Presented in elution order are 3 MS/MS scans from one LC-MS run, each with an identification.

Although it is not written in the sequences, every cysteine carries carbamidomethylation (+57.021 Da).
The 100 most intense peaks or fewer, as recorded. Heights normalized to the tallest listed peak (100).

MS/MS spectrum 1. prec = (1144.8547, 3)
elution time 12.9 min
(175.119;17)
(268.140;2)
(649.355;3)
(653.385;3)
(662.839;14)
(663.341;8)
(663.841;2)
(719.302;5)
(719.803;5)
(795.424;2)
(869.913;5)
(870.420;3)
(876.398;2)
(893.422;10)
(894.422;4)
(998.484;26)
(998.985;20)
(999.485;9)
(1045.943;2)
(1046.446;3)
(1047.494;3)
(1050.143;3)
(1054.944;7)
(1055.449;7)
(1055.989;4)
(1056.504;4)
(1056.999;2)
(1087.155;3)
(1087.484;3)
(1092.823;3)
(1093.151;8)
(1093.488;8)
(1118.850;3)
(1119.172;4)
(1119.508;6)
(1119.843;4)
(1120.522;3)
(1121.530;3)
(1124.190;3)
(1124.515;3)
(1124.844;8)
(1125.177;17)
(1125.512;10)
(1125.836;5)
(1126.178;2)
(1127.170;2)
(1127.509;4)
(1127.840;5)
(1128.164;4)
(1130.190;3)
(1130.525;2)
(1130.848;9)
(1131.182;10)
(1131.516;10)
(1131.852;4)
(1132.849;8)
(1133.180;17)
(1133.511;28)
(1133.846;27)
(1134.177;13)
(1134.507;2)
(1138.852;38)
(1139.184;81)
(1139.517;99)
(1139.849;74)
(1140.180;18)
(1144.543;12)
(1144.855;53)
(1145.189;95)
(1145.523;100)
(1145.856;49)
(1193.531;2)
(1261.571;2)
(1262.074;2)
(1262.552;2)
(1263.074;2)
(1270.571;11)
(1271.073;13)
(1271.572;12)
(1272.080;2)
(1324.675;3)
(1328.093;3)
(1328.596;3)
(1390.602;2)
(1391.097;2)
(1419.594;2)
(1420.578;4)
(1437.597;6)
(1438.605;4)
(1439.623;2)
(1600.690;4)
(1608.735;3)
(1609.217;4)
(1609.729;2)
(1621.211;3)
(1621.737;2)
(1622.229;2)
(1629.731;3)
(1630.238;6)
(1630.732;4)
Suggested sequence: (pyro)-QRQPREDGNEEDKENQGDETQGQQPPQRR
Confidence in the match: 99%
Explained intensity: 73%
Bond coverage: 11 of 28
Order not fixed by the main ion series: Q1-R2, Q3-R5, G8-E10, K13-E14, N15-D18, E19-Q24, P25-R28
Peaks accounted for: y1 (175.119), b2 (268.140), b5 (649.355), y5 (653.385), y11²⁺ (662.839), y11²⁺ isotope (663.341), y11²⁺ 2nd isotope (663.841), b12²⁺ (719.302), b12²⁺ isotope (719.803), y15²⁺ (869.913), y15²⁺ isotope (870.420), b7-NH3 (876.398), b7 (893.422), b7 isotope (894.422), y17²⁺ (998.484), y17²⁺ isotope (998.985), y17²⁺ 2nd isotope (999.485), b18-H2O²⁺ (1045.943), b18-NH3²⁺ (1046.446), y18-NH3²⁺ (1047.494), b18²⁺ (1054.944), b18²⁺ isotope (1055.449), y18²⁺ (1055.989), parent-H2O³⁺ (1138.852), parent-H2O³⁺ isotope (1139.184), parent-H2O³⁺ 2nd isotope (1139.517), parent-H2O³⁺ 3rd isotope (1139.849), parent³⁺ (1144.855), parent³⁺ isotope (1145.189), parent³⁺ 2nd isotope (1145.523), parent³⁺ 3rd isotope (1145.856), b10 (1193.531), y22-H2O²⁺ (1261.571), y22-H2O²⁺ isotope (1262.074), y22²⁺ (1270.571), y22²⁺ isotope (1271.073), y22²⁺ 2nd isotope (1271.572), y22²⁺ 3rd isotope (1272.080), y11 (1324.675), y23²⁺ (1328.093), y23²⁺ isotope (1328.596), b24²⁺ (1390.602), b24²⁺ isotope (1391.097), b12-H2O (1419.594), b12-NH3 (1420.578), b12 (1437.597), b12 isotope (1438.605), b28-NH3²⁺ (1621.211), b28²⁺ (1629.731), b28²⁺ isotope (1630.238), b28²⁺ 2nd isotope (1630.732)

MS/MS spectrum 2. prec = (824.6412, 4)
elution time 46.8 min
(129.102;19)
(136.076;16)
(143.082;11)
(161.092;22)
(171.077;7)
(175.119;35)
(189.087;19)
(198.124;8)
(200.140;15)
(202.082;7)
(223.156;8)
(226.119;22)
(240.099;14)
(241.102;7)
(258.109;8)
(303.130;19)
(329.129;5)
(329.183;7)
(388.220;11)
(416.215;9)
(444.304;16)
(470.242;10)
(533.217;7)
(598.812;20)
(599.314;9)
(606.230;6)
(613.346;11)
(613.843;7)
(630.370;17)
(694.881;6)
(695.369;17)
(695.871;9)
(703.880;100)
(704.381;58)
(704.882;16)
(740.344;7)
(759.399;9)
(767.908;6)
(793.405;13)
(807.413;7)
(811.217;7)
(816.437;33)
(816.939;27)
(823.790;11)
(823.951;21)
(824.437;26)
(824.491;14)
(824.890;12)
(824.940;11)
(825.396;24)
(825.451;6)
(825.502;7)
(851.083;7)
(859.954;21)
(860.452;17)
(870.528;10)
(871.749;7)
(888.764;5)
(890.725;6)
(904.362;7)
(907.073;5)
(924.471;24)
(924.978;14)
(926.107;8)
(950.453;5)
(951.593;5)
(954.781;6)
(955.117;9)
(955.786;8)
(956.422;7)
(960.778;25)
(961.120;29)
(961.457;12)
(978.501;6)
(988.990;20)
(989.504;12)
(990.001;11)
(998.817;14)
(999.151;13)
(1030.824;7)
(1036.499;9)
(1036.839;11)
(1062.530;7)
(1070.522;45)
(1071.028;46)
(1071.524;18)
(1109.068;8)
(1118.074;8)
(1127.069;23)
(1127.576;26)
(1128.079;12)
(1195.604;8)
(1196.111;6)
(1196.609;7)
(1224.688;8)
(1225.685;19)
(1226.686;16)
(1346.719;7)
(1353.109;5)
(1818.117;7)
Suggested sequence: TSNLSENCHLYEESPQPIGSLGHDADLRR
Confidence in the match: 99%
Explained intensity: 65%
Bond coverage: 18 of 28
Order not fixed by the main ion series: T1-S2, S5-E6, N7-C8, P17-I18, G19-L21, G22-D24, A25-D26, L27-R28
Peaks accounted for: imm(Y) (136.076), a2 (161.092), b2-H2O (171.077), y1 (175.119), b2 (189.087), int. PQ-CO (198.124), int. SN (202.082), int. PQ (226.119), b3 (303.130), a4 (388.220), b4 (416.215), y3 (444.304), y8²⁺ (470.242), y11²⁺ (598.812), y11²⁺ isotope (599.314), y5-NH3 (613.346), y5 (630.370), y13-H2O²⁺ (694.881), y13-NH3²⁺ (695.369), y13-NH3²⁺ isotope (695.871), y13²⁺ (703.880), y13²⁺ isotope (704.381), y13²⁺ 2nd isotope (704.882), y14-NH3²⁺ (759.399), y14²⁺ (767.908), y15²⁺ (816.437), y15²⁺ isotope (816.939), y16²⁺ (859.954), y16²⁺ isotope (860.452), y23³⁺ (888.764), y17²⁺ (924.471), y17²⁺ isotope (924.978), y25³⁺ (960.778), y25³⁺ isotope (961.120), y25³⁺ 2nd isotope (961.457), y18²⁺ (988.990), y27³⁺ (1036.499), y27³⁺ isotope (1036.839), y19²⁺ (1070.522), y19²⁺ isotope (1071.028), y19²⁺ 2nd isotope (1071.524), y20-H2O²⁺ (1118.074), y20²⁺ (1127.069), y20²⁺ isotope (1127.576), y20²⁺ 2nd isotope (1128.079), y21²⁺ (1195.604), y21²⁺ isotope (1196.111), y21²⁺ 2nd isotope (1196.609)

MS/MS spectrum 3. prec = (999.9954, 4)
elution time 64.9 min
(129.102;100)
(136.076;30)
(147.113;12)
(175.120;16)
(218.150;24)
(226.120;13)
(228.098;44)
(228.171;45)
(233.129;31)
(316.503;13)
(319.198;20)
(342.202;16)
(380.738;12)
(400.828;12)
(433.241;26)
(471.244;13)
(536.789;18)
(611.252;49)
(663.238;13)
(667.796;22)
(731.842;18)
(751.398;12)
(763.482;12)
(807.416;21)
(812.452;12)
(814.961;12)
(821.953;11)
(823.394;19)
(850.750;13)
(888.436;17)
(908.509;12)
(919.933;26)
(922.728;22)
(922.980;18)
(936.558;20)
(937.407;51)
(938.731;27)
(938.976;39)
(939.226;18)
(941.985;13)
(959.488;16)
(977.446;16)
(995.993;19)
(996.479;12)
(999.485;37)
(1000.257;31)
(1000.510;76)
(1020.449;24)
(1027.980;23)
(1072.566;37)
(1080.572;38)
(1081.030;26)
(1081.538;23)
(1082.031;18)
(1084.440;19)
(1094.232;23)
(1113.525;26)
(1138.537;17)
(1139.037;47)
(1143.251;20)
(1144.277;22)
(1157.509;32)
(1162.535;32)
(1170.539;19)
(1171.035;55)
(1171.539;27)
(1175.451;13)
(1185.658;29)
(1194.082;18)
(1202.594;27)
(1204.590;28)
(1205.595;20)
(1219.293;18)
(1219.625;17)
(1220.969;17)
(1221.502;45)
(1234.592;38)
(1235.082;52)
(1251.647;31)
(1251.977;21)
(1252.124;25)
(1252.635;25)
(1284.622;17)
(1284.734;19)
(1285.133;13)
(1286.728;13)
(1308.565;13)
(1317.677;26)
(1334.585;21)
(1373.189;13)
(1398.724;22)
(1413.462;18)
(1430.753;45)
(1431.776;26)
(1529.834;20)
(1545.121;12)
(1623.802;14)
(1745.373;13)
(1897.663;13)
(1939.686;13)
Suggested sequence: GSTPYGGVKLEDLIVKDGLTDVYNKIHM(ox)GSCAENTAK
Confidence in the match: 90%
Explained intensity: 36%
Bond coverage: 17 of 36
Order not fixed by the main ion series: G1-D12, D17-L19, V22-N24, G29-E33
Peaks accounted for: y1-H2O (129.102), imm(Y) (136.076), y1 (147.113), y2 (218.150), b3-H2O (228.098), y3 (319.198), int. DLI (342.202), y4 (433.241), int. LEDL (471.244), y11²⁺ (611.252), y12²⁺ (667.796), y13²⁺ (731.842), y22³⁺ (823.394), y16²⁺ (919.933), y9 (937.407), y17²⁺ (977.446), y10-CH4SO (1020.449), y18²⁺ (1027.980), y10 (1084.440), y21-CH4SO²⁺ (1138.537), y11-CH4SO (1157.509), y21²⁺ (1170.539), b12 (1204.590), b12 isotope (1205.595), y11 (1221.502), y22²⁺ (1234.592), b13 (1317.677), y12 (1334.585), b14 (1430.753), b15 (1529.834)

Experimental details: The sample is from Homo sapiens. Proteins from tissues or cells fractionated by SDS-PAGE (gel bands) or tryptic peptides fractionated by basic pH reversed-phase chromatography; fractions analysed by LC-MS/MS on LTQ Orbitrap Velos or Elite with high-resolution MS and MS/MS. Sample details: clinical group: histologically normal; time: fetal; material: ovary; extract: basic reversed-phase peptide fractionation; method: basic reversed-phase fractionation, LTQ Orbitrap Elite; fraction: 01. Digestion protease: trypsin. Method used for fragmentation: HCD.